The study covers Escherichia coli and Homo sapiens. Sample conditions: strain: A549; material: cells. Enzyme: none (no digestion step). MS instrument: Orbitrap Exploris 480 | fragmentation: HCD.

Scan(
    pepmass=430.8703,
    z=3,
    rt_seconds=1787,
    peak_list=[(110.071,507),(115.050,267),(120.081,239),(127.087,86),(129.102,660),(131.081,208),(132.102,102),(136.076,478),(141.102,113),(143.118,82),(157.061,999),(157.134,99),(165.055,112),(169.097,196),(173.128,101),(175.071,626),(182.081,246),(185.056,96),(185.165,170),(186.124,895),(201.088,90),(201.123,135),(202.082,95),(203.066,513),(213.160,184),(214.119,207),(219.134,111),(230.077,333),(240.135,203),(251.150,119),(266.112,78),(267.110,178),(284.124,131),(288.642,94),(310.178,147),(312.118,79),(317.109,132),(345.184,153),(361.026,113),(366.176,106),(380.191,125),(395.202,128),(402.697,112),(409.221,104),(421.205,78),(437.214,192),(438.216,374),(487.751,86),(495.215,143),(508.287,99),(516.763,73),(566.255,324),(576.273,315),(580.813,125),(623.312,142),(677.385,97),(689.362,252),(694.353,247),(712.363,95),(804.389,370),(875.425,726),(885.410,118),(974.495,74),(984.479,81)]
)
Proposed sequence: SDNVADLHEKY (prob. 99%)
Monoisotopic mass: 1289.5888 Da
Precursor mass error: +0.2 ppm
Bond coverage: 8 of 10
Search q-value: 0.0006
Observed mass: 1289.589 Da
Order taken from the database: S1-D2, H8-E9
Peak labels:
ion	m/z
y7	875.43
a2	175.07
b2	203.07
imm(H)	110.07
imm(Y)	136.08
y7(2+)	438.22
y6	804.39
y4	576.27
y5	689.36
y1	182.08
int. ADLH	437.21
y5(2+)	345.18
y2	310.18
b3	317.11
int. HEK	395.20
int. LHE	380.19
y6(2+)	402.70
int. DLH	366.18
int. LHEK	508.29
b2-H2O	185.06
y4(2+)	288.64
y8(2+)	487.75
y3-H2O	421.21
y8	974.50